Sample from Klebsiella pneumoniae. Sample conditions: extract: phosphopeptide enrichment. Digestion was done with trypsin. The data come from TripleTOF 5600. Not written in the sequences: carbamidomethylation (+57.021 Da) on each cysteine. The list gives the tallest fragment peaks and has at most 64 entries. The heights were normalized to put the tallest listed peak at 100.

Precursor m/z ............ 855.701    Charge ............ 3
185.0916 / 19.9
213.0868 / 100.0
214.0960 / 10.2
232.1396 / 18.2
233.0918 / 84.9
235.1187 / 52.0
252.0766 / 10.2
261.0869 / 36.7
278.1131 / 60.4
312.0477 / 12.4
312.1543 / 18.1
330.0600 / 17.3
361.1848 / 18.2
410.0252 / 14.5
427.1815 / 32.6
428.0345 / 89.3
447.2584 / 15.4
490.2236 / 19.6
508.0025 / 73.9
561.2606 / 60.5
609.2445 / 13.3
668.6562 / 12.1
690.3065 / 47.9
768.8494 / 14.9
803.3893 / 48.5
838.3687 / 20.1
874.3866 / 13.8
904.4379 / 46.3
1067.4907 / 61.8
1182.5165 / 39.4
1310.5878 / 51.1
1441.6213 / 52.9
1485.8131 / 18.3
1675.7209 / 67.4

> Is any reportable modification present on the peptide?
No modification to report.

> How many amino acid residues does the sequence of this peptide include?
Length: 22 residues.

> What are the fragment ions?
232.1396 [y2] | 361.1848 [y3] | 490.2236 [y4] | 561.2606 [y5] | 690.3065 [y6] | 803.3893 [y7] | 904.4379 [y8] | 1067.4907 [y9] | 1182.5165 [y10] | 1310.5878 [y11] | 1441.6213 [y12] | 1675.7209 [y14] | 838.3687 [y14++] | 278.1131 [b2] | 261.0869 [b2-NH3] | 185.0916 [PD-CO internal] | 213.0868 [PD internal] | 235.1187 [PH internal] | 312.1543 [PDV internal] | 427.1815 [PDVD internal] | 609.2445 [PHMQD internal]

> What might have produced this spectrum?
YNPDVDDAPHMQDYTLEAEEGR
Assignment confidence: 99%
Close rivals: none found

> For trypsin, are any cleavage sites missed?
Missed cleavages: none.